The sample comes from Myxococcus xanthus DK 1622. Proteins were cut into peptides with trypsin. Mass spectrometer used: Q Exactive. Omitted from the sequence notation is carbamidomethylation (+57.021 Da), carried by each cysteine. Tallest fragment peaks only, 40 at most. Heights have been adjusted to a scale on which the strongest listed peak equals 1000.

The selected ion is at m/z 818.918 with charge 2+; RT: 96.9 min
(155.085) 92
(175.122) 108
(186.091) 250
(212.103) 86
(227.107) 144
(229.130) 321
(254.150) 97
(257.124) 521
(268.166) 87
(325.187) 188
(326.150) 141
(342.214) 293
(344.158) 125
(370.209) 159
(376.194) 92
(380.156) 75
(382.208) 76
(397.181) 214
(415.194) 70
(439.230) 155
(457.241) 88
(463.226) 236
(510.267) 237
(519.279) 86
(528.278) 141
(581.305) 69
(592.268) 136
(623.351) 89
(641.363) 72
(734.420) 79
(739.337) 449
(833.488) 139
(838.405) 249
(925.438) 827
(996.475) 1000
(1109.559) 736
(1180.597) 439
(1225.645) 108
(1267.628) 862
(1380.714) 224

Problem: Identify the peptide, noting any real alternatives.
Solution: GAGALSALASVFESGSGR - 99%

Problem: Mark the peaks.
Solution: 996.475 [y10] | 1267.628 [y13] | 925.438 [y9] | 1109.559 [y11] | 257.124 [b4] | 739.337 [y7] | 1180.597 [y12] | 229.130 [a4] | 342.214 [a5] | 838.405 [y8] | 510.267 [b7-H2O] | 463.226 [y5] | 1380.714 [y14] | 370.209 [b5] | 439.230 [b6-H2O] | 528.278 [b7] | 592.268 [y6] | 376.194 [y4] | 623.351 [b8-H2O] | 457.241 [b6] | 641.363 [b8]
Looks chimeric with: HVTPVSLVPEVAPYTVFVDGISK [z=3] - 519.279 [y5] | 734.420 [b7] | 833.488 [b8] | 1225.645 [y11]